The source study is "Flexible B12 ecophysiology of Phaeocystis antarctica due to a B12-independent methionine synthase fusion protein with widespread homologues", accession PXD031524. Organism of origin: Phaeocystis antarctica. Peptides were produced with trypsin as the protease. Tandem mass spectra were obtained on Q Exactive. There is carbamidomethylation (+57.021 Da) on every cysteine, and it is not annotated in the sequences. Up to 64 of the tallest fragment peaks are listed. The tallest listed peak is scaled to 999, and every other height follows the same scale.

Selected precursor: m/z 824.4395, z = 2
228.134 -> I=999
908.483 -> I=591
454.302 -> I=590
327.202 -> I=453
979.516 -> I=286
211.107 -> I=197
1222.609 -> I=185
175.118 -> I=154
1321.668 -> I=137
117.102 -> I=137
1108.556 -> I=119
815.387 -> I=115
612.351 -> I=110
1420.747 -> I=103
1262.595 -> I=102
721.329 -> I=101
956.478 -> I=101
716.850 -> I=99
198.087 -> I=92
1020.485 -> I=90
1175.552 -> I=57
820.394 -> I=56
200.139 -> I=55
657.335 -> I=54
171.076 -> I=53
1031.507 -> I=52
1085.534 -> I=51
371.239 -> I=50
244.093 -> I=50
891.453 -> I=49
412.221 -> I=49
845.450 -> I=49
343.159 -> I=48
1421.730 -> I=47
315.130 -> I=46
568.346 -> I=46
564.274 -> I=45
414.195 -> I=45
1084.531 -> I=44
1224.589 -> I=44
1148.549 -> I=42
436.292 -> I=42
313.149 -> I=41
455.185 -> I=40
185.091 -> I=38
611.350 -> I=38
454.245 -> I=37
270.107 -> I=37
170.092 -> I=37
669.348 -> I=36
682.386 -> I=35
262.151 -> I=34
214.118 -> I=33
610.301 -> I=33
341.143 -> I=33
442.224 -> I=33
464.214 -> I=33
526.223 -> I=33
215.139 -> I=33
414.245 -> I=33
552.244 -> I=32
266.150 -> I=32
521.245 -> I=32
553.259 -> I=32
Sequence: VQVVNEAPENNPPIK, near certain, 99%
Calculated mass: 1646.8628 Da; Precursor error: +1.0 ppm; Share of listed intensity explained: 64%; Bonds covered: 9 of 14; Protein match: Uncharacterized protein (PANT1444_LOCUS38, A0A6T7MI32); Residues: 150-164; Neutral mass: 1646.864 Da; Residues the ladder does not order: V1-Q2, P8-E9, P12-K15
Marked peaks: a2 = 200.139, b2-NH3 = 211.107, int(VN) = 214.118, b2 = 228.134, int(NE) = 244.093, int(NEA) = 315.130, b3 = 327.202, int(PEN) = 341.143, int(VNE) = 343.159, int(VNEA) = 414.195, y4-H2O = 436.292, y4 = 454.302, int(PENN) = 455.185, y5 = 568.346, b6 = 669.348, y6 = 682.386, y8-NH3 = 891.453, y8 = 908.483, y9 = 979.516, y10 = 1108.556, y11 = 1222.609, y12 = 1321.668, y13 = 1420.747
Likely also present: LGLTSGSADGTSSAAPVR (2+, m/z 823.92): y1 = 175.118, y3 = 371.239, y9 = 845.450, y11 = 1031.507, y14 = 1262.595